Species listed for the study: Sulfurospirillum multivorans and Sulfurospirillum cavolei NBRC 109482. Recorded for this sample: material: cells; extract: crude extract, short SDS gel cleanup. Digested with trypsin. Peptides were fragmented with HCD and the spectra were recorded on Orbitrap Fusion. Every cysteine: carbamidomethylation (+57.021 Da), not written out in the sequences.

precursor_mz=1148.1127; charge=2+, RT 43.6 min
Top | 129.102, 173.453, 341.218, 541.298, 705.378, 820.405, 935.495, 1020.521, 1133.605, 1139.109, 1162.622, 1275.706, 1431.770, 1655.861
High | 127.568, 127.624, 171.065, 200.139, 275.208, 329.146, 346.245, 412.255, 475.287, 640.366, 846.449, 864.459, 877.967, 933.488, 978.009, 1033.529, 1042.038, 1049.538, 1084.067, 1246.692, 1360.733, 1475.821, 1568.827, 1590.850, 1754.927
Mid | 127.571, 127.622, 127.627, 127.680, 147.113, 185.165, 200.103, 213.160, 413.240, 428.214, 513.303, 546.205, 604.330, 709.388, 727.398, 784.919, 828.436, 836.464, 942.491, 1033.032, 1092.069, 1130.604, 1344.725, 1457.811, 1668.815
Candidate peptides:
1) LVQAEVSHANILSIDTEEAKK | high, 99%
Mods: none
Elemental formula: C99H167N27O35
Cleavages seen: 19 of 20
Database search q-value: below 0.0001
Annotated peaks: y6 = 705.378 | prec-H2O^2+ = 1139.109 | y9 = 1020.521 | b9 = 935.495 | b11 = 1162.622 | b12 = 1275.706 | y7 = 820.405 | b5 = 541.298 | y1-H2O = 129.102 | y15 = 1655.861 | y13 = 1431.770 | b3 = 341.218 | y10 = 1133.605 | y2 = 275.208 | b10 = 1049.538 | y12 = 1360.733 | y3 = 346.245 | y4 = 475.287 | y14 = 1568.827 | y19^2+ = 1042.038 | b16^2+ = 846.449 | y19-NH3^2+ = 1033.529 | b15 = 1590.850 | b8 = 864.459 | b6 = 640.366 | y8 = 933.488 | int. AK = 200.139 | b4 = 412.255 | y18^2+ = 978.009 | int. QAE = 329.146 | y16^2+ = 877.967 | y11 = 1246.692 | y16 = 1754.927 | b14 = 1475.821 | b2 = 213.160 | a8 = 836.464 | y17^2+ = 942.491 | b14-H2O = 1457.811 | a2 = 185.165 | y5 = 604.330 | y15^2+ = 828.436 | b13-H2O = 1344.725 | b7 = 727.398 | int. QA = 200.103 | y1 = 147.113 | b7-H2O = 709.388 | int. VQAE = 428.214 | y14^2+ = 784.919 | a5 = 513.303 | y19-H2O^2+ = 1033.032